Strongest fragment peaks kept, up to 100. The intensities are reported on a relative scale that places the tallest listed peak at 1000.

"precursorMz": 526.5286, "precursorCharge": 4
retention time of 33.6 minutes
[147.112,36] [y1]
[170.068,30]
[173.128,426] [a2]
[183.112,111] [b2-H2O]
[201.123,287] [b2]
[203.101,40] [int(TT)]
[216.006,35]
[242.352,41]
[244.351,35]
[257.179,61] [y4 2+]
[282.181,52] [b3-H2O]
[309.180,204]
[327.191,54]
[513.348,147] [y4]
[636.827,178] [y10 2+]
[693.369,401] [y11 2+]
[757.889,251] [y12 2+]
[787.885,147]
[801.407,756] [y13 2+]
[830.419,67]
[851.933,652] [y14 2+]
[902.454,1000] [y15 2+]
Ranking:
1. VTVTTSEISREEEEPIRK (secure)
Modifications: none
Formula: C88H151N25O34
Monoisotopic mass: 2102.0855 Da
Share of listed intensity explained: 88%
Observed mass: 2102.085 Da

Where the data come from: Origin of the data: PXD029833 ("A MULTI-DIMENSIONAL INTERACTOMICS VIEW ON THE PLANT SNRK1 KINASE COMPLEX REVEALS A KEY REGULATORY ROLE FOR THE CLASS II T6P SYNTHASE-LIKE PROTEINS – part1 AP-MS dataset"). The sample material stems from Arabidopsis thaliana. Proteolysis: trypsin.